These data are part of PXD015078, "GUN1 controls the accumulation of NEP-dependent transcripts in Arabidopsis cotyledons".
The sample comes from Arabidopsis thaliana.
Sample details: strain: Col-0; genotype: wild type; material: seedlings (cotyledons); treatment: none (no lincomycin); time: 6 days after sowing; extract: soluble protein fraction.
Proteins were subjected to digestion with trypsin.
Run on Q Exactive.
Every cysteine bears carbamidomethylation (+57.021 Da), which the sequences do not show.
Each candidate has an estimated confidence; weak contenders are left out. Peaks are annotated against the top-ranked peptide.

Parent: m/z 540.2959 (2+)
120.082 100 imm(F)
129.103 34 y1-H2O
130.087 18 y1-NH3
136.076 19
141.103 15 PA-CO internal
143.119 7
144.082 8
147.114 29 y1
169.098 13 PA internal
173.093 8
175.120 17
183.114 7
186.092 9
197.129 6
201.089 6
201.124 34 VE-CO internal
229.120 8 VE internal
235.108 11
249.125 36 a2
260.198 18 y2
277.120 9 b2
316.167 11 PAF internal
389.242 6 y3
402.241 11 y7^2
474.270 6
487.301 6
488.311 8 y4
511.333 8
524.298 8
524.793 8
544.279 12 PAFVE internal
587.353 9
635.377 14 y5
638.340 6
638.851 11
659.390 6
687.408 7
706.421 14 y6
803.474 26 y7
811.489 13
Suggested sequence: FEPAFVELK [99%]
Mods: none | Formula: C53H78N10O14 | Calculated monoisotopic mass: 1078.5699 Da | Intensity explained: 69% | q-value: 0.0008 | Residues whose order the peaks leave open: F1-E2